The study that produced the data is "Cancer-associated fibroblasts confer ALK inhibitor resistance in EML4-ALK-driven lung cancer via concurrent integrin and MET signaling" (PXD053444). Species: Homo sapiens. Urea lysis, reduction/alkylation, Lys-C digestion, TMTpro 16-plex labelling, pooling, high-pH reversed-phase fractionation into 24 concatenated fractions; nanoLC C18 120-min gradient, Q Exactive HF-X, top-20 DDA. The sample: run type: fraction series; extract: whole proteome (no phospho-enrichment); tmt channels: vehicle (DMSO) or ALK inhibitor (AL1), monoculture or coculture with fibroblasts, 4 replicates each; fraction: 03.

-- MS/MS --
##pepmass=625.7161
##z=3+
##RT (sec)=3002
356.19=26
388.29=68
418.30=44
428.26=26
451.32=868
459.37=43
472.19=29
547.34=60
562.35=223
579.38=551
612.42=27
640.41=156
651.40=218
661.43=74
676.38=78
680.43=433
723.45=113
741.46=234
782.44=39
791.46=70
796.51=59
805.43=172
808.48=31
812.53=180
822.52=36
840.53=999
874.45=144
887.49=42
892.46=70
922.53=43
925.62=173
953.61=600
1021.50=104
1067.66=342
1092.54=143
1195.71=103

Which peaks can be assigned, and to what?
y1 +K[+304.2071] 451.32, y2 +Q 579.38, y3 +T 680.43, y4 +Q 808.48, y5 +N 922.53, b4 428.26, b6 +VL 640.41, b7 +T 741.46, b8 +V 840.53, b9 +I 953.61, b10 +N 1067.66, b11 +Q 1195.71, y2-NH3 562.35, y4-NH3 791.46, b7-H2O 723.45, b8-H2O 822.52, a6 612.42, a8 812.53, a9 925.62, int(INQ) 356.19

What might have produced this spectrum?
SIARVLTVINQTQK[+304.2071] (almost certain, 99%)